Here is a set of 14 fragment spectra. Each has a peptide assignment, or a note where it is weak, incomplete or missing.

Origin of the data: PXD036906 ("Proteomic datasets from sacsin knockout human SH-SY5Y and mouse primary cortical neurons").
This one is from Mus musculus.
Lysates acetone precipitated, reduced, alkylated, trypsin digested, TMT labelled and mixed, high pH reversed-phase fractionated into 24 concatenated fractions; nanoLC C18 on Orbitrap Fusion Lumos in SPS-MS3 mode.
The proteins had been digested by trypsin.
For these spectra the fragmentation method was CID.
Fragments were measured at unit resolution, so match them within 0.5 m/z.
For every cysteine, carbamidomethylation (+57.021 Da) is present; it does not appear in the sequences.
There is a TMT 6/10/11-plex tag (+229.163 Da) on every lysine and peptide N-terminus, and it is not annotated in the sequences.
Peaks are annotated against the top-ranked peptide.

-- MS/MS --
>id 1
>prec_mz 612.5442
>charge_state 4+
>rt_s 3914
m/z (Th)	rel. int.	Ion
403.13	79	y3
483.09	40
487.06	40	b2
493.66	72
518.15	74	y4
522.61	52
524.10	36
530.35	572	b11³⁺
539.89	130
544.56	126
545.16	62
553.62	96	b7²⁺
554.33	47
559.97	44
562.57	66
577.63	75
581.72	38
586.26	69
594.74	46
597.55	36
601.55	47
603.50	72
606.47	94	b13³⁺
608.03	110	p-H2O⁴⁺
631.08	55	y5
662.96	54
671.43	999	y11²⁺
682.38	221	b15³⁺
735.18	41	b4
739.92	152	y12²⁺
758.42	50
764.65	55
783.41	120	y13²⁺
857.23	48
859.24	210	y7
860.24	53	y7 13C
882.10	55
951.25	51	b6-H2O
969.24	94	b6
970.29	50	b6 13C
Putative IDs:
  PCFTFSHPNRDPMIDNNR 99%

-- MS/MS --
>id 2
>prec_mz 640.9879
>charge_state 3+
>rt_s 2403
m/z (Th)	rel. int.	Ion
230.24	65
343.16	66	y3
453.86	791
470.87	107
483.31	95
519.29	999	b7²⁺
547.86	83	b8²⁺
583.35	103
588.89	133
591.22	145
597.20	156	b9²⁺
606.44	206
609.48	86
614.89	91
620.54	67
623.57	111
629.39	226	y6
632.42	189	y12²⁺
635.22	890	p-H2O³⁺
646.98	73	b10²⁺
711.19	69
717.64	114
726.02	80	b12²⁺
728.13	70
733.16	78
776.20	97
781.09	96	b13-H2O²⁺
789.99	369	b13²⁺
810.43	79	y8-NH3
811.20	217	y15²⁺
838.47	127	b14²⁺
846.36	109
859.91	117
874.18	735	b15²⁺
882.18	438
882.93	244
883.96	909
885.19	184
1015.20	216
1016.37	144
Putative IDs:
  AWGNNQDGVVASQPAR with a sodium ion in place of a proton (+21.982 Da); the site is not settled 40%
  something unlisted 60%

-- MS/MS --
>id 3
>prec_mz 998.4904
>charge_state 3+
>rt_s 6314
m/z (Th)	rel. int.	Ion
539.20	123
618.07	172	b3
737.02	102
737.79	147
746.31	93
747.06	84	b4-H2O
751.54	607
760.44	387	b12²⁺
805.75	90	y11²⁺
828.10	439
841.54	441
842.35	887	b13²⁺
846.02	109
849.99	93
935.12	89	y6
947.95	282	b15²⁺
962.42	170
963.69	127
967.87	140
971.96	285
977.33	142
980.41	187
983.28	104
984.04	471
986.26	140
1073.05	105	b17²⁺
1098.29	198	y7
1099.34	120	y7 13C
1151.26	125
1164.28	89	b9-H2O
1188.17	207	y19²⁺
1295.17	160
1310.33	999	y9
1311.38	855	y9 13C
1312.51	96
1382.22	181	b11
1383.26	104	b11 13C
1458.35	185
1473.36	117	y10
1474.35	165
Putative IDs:
  LCDFGSATTISHYPDYSWSAQK isolated at M+1 90%

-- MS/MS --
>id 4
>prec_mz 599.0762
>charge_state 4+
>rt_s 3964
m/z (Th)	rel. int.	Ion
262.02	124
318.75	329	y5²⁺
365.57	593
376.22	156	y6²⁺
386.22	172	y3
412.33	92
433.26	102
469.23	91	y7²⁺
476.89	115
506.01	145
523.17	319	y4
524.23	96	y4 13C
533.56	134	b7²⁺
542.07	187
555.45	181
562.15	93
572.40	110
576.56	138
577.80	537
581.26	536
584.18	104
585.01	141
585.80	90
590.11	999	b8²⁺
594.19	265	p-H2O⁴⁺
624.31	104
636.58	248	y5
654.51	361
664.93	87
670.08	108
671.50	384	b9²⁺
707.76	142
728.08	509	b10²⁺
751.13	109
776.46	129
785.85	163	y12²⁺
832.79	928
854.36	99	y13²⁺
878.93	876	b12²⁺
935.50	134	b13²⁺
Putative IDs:
  LQITHENIYLWDIHNPR isolated at M+2 95%

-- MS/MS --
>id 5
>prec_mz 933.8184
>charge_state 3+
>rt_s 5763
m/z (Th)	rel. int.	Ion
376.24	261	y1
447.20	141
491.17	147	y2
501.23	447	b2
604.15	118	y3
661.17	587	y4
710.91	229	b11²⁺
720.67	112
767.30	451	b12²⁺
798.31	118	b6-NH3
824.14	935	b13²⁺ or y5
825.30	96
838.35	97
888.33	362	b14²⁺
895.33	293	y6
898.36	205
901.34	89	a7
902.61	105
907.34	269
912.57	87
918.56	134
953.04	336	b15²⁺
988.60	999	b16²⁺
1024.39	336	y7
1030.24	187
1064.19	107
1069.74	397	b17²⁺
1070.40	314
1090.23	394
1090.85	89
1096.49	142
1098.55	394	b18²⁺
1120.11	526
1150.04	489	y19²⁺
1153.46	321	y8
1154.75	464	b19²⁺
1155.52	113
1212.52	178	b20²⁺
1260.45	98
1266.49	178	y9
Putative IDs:
  RN[Deamidated]GSGINPYCALIEEAYGLDK 80%
  RNGSGIN[Deamidated]PYCALIEEAYGLDK 10%

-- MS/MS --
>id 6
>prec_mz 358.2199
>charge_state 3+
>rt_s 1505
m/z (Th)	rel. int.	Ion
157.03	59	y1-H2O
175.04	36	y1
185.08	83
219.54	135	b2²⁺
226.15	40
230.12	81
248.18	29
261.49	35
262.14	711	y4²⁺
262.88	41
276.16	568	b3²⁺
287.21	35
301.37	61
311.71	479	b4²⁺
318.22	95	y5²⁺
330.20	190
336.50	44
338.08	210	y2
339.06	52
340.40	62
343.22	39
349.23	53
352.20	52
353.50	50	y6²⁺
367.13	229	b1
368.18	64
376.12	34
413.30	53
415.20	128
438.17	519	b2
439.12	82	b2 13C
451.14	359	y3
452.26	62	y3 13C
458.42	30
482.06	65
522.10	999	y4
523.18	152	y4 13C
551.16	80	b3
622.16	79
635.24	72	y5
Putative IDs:
  HALALYR 99%

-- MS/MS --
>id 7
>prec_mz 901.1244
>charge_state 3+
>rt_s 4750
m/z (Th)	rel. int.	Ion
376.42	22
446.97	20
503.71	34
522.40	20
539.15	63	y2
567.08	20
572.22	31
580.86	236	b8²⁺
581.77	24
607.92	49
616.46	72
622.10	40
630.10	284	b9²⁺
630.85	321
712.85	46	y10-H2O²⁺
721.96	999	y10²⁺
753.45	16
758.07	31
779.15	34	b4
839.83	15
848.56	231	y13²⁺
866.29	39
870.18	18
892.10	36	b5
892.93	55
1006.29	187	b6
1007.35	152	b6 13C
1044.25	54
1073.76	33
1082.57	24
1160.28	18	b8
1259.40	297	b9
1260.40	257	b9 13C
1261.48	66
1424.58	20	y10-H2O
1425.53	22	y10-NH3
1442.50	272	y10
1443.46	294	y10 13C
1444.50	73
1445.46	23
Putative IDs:
  YEPCLNPGVPEN[Deamidated]GYQTLYK 90%

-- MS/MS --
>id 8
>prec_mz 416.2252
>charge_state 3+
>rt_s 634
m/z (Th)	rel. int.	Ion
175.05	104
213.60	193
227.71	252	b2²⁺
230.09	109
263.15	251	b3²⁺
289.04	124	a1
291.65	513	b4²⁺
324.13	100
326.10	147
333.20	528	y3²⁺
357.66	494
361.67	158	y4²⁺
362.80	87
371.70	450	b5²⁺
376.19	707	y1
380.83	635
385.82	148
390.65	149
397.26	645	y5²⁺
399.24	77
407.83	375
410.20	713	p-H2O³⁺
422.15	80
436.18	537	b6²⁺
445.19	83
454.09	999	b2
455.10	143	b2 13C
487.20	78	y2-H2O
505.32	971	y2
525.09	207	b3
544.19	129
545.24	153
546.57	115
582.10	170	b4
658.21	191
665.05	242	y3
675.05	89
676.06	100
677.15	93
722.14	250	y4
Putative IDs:
  SHAGCEK 98%

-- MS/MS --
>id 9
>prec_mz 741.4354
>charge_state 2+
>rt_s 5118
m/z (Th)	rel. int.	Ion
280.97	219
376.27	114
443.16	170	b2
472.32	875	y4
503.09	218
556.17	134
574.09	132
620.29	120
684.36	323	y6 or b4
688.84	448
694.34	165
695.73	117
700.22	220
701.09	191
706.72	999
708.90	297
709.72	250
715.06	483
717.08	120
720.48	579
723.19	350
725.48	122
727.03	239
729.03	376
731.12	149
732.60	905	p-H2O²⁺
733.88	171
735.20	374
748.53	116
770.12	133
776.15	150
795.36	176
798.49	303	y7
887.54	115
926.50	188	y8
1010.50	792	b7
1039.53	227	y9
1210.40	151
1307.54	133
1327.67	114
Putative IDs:
  NVLQNPDLALR 99%

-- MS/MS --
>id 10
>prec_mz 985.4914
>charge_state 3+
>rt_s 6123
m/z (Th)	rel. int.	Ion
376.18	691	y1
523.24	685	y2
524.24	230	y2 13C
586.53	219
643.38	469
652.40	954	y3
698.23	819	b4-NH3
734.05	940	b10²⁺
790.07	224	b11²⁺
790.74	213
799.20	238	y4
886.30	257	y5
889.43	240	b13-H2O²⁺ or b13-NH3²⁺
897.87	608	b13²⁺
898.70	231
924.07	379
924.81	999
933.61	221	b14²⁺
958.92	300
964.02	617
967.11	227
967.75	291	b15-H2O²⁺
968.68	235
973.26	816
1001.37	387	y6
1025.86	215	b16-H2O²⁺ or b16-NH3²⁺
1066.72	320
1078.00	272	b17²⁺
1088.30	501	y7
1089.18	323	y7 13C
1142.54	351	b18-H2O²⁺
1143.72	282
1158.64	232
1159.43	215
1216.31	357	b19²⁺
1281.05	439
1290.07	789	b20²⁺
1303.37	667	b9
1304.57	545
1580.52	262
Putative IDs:
  EIQDDMQTLYINTASDSFEFK isolated at M+1 99%

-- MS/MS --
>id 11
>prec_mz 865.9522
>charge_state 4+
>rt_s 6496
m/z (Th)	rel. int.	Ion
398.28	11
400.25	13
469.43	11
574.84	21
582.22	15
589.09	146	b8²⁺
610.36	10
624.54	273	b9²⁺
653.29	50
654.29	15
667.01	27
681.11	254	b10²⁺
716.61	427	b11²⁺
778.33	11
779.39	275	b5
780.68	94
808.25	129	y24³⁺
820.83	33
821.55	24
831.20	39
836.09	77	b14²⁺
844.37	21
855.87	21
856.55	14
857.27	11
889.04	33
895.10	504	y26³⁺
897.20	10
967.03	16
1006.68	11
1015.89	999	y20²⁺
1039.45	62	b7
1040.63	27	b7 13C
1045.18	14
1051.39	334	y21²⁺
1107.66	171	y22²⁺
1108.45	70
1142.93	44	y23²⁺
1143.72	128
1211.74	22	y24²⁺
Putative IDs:
  VYTADPYHALAPAASYGVGAVASLYR[Dimethyl]GGYSR 35%
  something unlisted 65%

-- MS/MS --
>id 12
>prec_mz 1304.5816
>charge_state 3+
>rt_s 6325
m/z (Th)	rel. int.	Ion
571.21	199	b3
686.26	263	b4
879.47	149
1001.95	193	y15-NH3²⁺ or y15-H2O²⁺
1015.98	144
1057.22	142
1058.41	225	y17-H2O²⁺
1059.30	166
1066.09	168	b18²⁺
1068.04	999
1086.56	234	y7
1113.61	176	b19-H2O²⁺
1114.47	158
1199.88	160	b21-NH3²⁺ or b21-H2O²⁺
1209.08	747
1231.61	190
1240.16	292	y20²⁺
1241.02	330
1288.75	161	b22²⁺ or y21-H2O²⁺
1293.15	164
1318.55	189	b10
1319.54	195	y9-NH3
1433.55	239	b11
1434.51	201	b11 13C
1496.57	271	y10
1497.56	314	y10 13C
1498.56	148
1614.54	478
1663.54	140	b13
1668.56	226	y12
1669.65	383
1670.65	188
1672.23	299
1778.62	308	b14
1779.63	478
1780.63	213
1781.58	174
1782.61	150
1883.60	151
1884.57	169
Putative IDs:
  LLDDISN[Ammonia-loss]GYDDTEDGGHTLGDCSYSYETTEK 30%
  something unlisted 70%

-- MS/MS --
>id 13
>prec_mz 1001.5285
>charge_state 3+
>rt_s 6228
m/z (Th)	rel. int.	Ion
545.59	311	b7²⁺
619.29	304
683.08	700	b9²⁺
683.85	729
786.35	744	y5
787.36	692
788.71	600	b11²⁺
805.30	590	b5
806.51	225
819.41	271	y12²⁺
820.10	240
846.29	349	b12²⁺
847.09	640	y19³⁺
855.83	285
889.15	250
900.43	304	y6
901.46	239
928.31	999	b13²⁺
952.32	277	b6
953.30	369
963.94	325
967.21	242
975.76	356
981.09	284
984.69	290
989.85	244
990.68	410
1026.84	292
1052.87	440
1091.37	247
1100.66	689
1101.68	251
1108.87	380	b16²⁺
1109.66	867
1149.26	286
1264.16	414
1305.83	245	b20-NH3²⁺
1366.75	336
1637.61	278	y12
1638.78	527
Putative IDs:
  SFVLEFHFEPNDYFTNPVLTK 99%

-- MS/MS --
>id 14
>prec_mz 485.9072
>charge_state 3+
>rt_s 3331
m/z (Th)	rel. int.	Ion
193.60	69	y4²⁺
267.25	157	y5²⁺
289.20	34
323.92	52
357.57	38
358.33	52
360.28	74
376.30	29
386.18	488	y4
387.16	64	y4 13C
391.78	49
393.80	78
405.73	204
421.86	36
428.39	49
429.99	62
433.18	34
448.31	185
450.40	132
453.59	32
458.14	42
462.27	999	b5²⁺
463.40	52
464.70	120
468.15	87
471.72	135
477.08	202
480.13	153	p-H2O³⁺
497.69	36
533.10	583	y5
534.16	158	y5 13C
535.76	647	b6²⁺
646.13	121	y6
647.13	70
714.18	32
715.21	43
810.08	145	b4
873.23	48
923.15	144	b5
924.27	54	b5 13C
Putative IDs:
  PCCYIFPGGR 99%